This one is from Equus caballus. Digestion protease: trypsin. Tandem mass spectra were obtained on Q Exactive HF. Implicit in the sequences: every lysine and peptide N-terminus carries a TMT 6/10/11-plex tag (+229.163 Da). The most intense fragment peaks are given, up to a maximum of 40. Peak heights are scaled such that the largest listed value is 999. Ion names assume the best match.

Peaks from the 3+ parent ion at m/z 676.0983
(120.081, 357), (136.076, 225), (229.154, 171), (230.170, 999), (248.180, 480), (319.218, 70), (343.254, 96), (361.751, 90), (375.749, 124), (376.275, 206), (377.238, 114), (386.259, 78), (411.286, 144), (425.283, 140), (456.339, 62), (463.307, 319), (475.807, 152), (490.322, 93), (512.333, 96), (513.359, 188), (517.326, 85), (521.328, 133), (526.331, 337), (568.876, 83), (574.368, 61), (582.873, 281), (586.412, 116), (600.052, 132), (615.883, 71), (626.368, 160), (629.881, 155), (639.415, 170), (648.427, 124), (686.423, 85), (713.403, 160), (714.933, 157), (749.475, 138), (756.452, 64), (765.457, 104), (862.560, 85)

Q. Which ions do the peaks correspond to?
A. 229.154 y2 | 586.412 y3 | 749.475 y4 | 862.560 y5 | 375.749 b2^2+ | 425.283 b3^2+ | 475.807 b4^2+ | 526.331 b5^2+ | 582.873 b6^2+ | 639.415 b7^2+ | 517.326 b5-H2O^2+ | 136.076 Imm-Y | 230.170 intact tag

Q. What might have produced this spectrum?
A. KYVTTLLYKPI
ID confidence: 99%
Competing matches: nothing close

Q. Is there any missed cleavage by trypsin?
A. The peptide has 1, after K1.

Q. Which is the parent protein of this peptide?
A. 5'-AMP-activated protein kinase subunit beta-1 (PRKAB2, F6UUV8), residues 441 to 451; it is shared, with other genes numbering 3.

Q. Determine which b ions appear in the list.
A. b2, b3, b4, b5, b6 and b7.

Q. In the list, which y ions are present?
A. y2, y3, y4 and y5.